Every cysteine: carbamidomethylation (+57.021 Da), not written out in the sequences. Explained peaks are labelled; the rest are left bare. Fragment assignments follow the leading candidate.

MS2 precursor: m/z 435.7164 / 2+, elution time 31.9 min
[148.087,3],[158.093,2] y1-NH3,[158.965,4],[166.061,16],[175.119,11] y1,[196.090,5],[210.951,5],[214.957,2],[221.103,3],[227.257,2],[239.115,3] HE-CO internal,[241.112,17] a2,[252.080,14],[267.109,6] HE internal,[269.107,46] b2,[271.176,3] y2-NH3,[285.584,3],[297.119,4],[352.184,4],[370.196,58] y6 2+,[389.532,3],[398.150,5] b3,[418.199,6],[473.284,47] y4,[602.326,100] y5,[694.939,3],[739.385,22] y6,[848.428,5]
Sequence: MHEGQIR (prob. 0.50); or MHEGQLR (prob. 0.50)
Leucine and isoleucine cannot be told apart here.

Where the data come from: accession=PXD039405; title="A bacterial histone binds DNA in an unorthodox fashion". Cleavage enzyme: trypsin. Peptides were fragmented with HCD.